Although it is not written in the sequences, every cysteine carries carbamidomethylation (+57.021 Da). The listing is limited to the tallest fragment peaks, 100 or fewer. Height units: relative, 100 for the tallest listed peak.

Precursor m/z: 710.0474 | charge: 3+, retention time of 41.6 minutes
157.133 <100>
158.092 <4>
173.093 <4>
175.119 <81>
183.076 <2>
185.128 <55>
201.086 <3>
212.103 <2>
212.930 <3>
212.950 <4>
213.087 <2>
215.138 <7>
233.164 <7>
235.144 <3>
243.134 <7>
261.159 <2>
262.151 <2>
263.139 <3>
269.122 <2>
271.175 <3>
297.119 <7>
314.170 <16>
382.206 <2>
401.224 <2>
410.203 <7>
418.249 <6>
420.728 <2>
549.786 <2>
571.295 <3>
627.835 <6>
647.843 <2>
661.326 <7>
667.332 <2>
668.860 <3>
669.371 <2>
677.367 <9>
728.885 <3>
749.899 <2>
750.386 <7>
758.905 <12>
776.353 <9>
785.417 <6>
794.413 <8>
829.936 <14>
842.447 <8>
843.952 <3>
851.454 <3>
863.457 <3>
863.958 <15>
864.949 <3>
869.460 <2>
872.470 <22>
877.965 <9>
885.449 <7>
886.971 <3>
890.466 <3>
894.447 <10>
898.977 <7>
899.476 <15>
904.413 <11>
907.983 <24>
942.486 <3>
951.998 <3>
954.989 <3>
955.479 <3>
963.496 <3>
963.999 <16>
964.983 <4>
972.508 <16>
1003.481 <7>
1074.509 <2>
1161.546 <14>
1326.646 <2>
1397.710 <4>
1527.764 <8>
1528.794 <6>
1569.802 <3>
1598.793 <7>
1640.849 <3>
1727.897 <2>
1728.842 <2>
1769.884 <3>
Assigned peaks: y_1 = 175.119; y_3 = 418.249; y_6++ = 420.728; y_9++ = 571.295; y_10++ = 627.835; y_11++ = 677.367; y_12++ = 758.905; y_14++ = 843.952; y_15++ = 872.470; y_16++ = 907.983; y_17++ = 972.508; b_2 = 185.128; b_3 = 314.170; b_17++ = 899.476; y_1-NH3 = 158.092; y_3-NH3 = 401.224; y_5-NH3 = 667.332; y_11-NH3++ = 668.860; y_12-H2O++ = 749.899; y_12-NH3++ = 750.386; y_15-H2O++ = 863.457; y_15-NH3++ = 863.958; y_16-H2O++ = 898.977; y_17-H2O++ = 963.496; y_17-NH3++ = 963.999; b_17-H2O++ = 890.466; a_2 = 157.133; internal AT = 173.093; internal EA-H2O = 183.076; internal EA = 201.086; internal LE-CO = 215.138; internal YV-CO = 235.144; internal LE = 243.134; internal YV = 263.139
Potential peptides:
1. ALEAGGLYVLATERHESRR (99%)
Modifications: none | Calculated mass: 2127.1185 Da | Precursor error: +0.9 ppm | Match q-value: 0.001 | Residues the ladder does not order: A1-L2, G6-L7, A11-E13, R14-E16

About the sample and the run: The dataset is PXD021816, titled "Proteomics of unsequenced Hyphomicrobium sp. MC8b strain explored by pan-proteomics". The sample material stems from Hyphomicrobium sp. MC8b. For digestion, trypsin was used. Instrument used: Q Exactive HF.